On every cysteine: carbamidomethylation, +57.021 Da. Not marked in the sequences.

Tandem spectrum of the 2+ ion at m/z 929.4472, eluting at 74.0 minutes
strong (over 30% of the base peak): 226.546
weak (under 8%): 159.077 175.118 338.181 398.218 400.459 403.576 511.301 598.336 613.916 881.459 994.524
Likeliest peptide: FIHLSPEGIQEDSESAV, strong
Elemental formula: C81H124N20O30
Calculated monoisotopic mass: 1856.8792 Da
Precursor mass error: +0.3 ppm
Explained intensity: 17%
Bond coverage: 5 of 16
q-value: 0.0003
Neutral mass: 1856.880 Da
Order not fixed by the main ion series: F1-H3, P6-G8, Q10-V17
Assigned peaks: 598.336 is b5, 994.524 is b9, 881.459 is b8, 511.301 is b4, 398.218 is b3

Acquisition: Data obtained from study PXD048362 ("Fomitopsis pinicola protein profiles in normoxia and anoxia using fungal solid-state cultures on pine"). The biological material was derived from Fomitopsis pinicola. The digesting enzyme was trypsin. The measurements were made on Orbitrap Exploris 480.